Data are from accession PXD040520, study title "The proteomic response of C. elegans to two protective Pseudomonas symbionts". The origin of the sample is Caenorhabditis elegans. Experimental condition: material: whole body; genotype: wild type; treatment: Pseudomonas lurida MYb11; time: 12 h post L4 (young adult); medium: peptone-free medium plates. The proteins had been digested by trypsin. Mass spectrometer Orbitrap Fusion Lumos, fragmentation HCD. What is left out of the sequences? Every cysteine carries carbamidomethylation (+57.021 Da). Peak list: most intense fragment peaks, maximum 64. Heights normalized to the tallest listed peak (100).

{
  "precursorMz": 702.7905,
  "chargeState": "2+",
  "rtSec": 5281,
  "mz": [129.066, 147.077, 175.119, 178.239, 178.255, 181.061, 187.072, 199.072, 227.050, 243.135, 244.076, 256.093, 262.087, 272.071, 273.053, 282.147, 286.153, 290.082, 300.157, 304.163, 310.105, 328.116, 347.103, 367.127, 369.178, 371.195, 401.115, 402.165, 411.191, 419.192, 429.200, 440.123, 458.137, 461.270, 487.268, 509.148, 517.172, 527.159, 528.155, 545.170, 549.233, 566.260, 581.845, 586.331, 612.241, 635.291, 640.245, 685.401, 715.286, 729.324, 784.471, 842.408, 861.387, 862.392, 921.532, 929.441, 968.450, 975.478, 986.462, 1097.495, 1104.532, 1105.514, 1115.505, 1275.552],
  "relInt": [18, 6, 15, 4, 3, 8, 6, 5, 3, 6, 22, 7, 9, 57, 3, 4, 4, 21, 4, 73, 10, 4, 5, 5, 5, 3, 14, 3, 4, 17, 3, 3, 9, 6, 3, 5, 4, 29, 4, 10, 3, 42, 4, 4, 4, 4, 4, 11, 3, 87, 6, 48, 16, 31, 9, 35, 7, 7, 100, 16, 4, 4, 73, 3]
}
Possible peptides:
#1 ECEGSLYFDER, confident
PTMs: only the fixed ones
Elemental formula: C59H85N15O23S
Precursor error: +0.1 ppm
From protein: Chitin-binding domain protein cbd-1 (cbd-1, O45599)
Taxon: Caenorhabditis elegans
Precursor neutral mass: 1403.566 Da
Peaks accounted for: y8+ (986.462) | y5+ (729.324) | y9+ (1115.505) | y2+ (304.163) | b2-H2O+ (272.071) | y6+ (842.408) | y4+ (566.260) | y7+ (929.441) | b2+ (290.082) | y3+ (419.192) | y9-H2O+ (1097.495) | y1+ (175.119) | b3-H2O+ (401.115) | b5-H2O+ (545.170) | b4-H2O+ (458.137) | a2+ (262.087) | y8-H2O+ (968.450) | int(CEG) (347.103) | y2-H2O+ (286.153) | y4-NH3+ (549.233) | y3-NH3+ (402.165)
Likely also present: EGLELPETEEEK, charge 2, m/z 701.83; its peaks: b2+ (187.072) | b3+ (300.157) | b4+ (429.200) | y5+ (635.291) | y7+ (861.387)